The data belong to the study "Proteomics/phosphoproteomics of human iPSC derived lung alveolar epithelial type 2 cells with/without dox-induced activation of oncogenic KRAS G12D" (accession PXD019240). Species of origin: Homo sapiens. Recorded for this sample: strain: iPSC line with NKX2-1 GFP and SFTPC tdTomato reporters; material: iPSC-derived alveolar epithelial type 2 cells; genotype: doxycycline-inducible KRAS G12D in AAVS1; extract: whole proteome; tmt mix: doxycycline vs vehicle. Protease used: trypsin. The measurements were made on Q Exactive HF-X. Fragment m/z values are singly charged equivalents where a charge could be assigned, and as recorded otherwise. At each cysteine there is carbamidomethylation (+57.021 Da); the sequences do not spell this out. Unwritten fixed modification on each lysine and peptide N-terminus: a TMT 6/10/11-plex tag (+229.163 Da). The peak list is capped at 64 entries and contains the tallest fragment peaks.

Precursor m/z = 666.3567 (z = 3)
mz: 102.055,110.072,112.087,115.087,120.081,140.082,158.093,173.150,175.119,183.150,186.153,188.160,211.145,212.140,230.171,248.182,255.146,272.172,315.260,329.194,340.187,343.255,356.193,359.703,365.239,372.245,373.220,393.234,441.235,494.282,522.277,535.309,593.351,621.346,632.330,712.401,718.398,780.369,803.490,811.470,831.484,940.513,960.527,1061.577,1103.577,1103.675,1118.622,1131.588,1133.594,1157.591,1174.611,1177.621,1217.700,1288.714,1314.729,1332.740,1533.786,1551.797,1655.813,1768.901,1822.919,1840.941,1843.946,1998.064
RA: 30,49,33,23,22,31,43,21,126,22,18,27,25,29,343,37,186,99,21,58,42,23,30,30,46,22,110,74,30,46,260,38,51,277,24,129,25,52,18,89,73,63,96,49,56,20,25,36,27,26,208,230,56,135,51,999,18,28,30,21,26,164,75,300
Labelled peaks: 175.119 (y(1)+ +R) | 780.369 (y(7)+) | 343.255 (b(1)+ +L) | 632.330 (b(3)+ +CE) | 1217.700 (b(6)+ +LKD) | 1551.797 (b(9)+ +CSS) | 158.093 (y(1)-NH3+) | 1533.786 (b(9)-H2O+) | 315.260 (a(1)+) | 102.055 (Imm-E) | 112.087 (Imm-R-NH3) | 230.171 (intact tag)
Top candidate: LCELKDCSSLTGR [very likely]
Chemical formula: C77[13C]8H147N21[15N]2O27S2 | Calculated monoisotopic mass: 1996.0487 Da | Backbone bonds with an ion: 5 of 12 | Protein: Death domain-associated protein 6 (DAXX, Q9UER7) | Species: Homo sapiens | Precursor neutral mass: 1996.048 Da